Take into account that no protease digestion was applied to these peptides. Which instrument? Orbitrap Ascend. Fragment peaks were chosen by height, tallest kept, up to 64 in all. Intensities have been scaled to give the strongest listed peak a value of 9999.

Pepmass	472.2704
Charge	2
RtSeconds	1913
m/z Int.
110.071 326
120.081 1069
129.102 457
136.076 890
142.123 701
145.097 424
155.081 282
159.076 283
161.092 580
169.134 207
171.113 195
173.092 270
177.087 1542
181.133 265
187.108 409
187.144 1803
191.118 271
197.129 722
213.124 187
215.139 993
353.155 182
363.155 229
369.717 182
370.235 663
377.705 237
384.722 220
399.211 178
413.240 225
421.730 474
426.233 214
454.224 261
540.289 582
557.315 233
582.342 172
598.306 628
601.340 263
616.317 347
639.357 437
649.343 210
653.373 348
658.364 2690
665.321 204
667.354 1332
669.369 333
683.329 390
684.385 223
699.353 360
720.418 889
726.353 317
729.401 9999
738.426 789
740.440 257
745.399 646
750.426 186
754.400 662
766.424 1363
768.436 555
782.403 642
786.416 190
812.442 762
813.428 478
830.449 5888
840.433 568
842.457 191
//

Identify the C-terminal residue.
L/I, leucine or isoleucine.

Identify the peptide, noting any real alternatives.
ITAGNRAQI
How sure: 90%
Other candidates: LTAQNRQL - 5%
Different peptides fit this precursor.

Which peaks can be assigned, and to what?
int(TA-CO) (145.097), int(TA-H2O) (155.081), int(TA) (173.092), a2 (187.144), b2-H2O (197.129), b2 (215.139), int(AGNR) (399.211), y5 (601.340), y6 (658.364), b7-NH3 (667.354), b7 (684.385), y7 (729.401), b8 (812.442), y8-NH3 (813.428), y8 (830.449)

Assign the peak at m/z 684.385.
m/z 684.385 = b7; the first 7 residues (ITAGNRA), charge 1+.

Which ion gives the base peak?
It is y7 at m/z 729.401: the last 7 residues (AGNRAQI), charge 1+.